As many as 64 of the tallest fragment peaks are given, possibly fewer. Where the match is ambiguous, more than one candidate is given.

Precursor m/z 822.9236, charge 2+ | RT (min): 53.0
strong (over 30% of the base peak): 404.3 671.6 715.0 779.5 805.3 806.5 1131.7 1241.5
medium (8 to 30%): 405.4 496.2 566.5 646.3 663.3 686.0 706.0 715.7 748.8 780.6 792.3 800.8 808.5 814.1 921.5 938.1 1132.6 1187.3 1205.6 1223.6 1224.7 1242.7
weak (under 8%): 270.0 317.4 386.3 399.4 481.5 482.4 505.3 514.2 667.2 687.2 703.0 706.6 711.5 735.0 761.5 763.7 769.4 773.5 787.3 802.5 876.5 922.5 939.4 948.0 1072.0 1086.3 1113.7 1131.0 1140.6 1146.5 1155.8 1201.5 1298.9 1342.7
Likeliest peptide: TDSPLPLEEASTPPGK[Label:13C(6)]
Conf.: confident
Calculated mass: 1643.8350 Da; Error: -1.4 ppm; Intensity explained: 50%; Bond coverage: 8 of 15; From protein: Transmembrane protein 115 (Tmem115, Q9WUH1); Organism: Mus musculus; Neutral mass: 1643.833 Da; Residues whose order the peaks leave open: T1-D2, P4-L5, P6-L7, A10-S11, P13-K16
Fragment matches: 1131.7 y11+, 404.3 y4+, 1241.5 b12+, 715.0 y14++, 671.6 y13++, 496.2 b5-H2O+, 814.1 precursor-H2O++, 1223.6 b12-H2O+, 1132.6 y11+ 13C, 706.0 y14-H2O++, 921.5 y9+, 792.3 y8+, 1224.7 b12-H2O+ 13C, 566.5 y11++, 646.3 y7-NH3+, 663.3 y7+, 405.4 y4+ 13C, 514.2 b5+, 505.3 y5+, 922.5 y9+ 13C, 1140.6 b11+, 386.3 y4-H2O+

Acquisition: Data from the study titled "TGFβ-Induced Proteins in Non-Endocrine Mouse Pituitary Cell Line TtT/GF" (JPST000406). Sample from Mus musculus. Sample conditions: strain: TtT/GF; material: cultured cells; silac mix: vehicle (light) and TGFβ (heavy); fraction: fraction 2. The proteins were cleaved with trypsin. Which instrument? LTQ Orbitrap. The fragment scans are low resolution (about ±0.5 m/z).